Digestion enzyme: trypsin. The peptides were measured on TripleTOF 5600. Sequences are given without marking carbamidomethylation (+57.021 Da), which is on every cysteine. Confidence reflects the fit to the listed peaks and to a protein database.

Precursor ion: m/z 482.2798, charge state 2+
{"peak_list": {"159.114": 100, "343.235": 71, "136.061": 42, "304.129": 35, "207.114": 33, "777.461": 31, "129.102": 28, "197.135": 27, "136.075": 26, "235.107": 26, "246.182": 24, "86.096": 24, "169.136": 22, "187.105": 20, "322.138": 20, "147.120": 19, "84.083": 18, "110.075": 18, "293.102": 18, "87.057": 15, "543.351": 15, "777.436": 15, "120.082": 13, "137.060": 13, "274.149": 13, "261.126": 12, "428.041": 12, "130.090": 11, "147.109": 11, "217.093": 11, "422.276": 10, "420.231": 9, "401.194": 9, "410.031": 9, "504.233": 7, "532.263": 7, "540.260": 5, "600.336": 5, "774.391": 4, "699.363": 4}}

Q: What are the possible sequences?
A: SVSFSIPVK (99%)

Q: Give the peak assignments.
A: immonium L/I = 86.096 | immonium F = 120.082 | y1-H2O = 129.102 | a2 = 159.114 | y2 = 246.182 | internal SFS-H2O = 304.129 | internal SFS = 322.138 | y3 = 343.235 | y5 = 543.351